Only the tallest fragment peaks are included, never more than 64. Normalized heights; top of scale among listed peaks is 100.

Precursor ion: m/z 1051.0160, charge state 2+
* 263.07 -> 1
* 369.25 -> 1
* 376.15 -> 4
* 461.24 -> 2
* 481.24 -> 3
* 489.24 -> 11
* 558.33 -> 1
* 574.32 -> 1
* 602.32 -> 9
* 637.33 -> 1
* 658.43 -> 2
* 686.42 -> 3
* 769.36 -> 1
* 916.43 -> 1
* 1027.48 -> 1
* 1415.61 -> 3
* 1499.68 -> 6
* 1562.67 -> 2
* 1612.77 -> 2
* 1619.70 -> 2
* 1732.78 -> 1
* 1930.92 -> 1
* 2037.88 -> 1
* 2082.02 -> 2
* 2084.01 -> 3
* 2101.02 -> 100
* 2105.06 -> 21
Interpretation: GLVVLGFPC[Carbamidomethyl]NQFGHQENGK
Posterior probability: 0.90
PTMs: carbamidomethylation on C9
Calculated monoisotopic mass: 2100.0211 Da
Cleavages seen: 7 of 18
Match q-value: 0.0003
From protein: Glutathione peroxidase 1 (Gpx1, P11352)
Protein's organism: Mus musculus
Order not shown by the fragments: G1-L2, P8-Q11, G13-K19
Labelled peaks: 369.25: b4, 658.43: a7, 686.42: b7, 769.36: y7, 916.43: y8, 1415.61: y12, 1562.67: y13, 1619.70: y14, 1732.78: y15, 1930.92: y17, 2101.02: parent

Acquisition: In terms of species, the sample is from Mus musculus. Experimental condition: treatment: proximity-dependent biotinylation of Lima1 interactors; extract: anti-biotin antibody enrichment of biotinylated peptides. The peptides result from digestion with trypsin. MS used: timsTOF Pro. Charge deconvolution was applied to those fragments whose charge was readable.